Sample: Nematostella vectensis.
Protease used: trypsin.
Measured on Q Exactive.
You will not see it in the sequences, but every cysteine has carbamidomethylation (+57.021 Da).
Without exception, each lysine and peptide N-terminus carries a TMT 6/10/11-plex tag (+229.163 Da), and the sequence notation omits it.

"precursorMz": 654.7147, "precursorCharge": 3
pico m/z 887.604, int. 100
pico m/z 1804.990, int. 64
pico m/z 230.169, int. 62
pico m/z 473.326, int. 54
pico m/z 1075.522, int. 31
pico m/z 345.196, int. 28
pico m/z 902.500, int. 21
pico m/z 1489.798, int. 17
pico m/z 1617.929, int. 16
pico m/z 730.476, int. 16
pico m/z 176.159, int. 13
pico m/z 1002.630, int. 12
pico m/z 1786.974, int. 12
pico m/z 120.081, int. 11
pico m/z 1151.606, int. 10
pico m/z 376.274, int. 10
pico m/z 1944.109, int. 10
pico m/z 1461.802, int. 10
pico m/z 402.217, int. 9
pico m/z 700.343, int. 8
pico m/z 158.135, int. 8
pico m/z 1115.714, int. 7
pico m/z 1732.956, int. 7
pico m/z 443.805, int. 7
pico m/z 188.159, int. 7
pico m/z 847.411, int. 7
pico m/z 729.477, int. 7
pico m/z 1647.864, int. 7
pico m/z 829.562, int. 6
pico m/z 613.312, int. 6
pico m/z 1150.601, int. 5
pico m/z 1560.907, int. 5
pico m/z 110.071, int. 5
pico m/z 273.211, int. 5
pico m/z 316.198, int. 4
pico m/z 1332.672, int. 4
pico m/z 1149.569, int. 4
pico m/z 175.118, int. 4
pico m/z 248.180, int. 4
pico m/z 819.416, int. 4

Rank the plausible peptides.
  DGPNSFLDGKPK	0.99

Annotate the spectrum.
120.08 Imm-F, 230.17 whole tag, 345.20 b1, 376.27 y1, 402.22 b2, 473.33 y2, 613.31 b4, 700.34 b5, 819.42 a6, 847.41 b6, 887.60 y4, 1002.63 y5, 1075.52 b8, 1115.71 y6, 1461.80 a10, 1489.80 b10, 1560.91 y10, 1617.93 y11

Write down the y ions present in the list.
y1, y2, y4, y5, y6, y10 and y11.

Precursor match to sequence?
The error is +1.6 ppm, given a calculated m/z of 654.7136.

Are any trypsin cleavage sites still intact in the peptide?
It has none.

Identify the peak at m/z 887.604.
Identity of m/z 887.604: y4 - the last 4 residues (GKPK), charge 1+.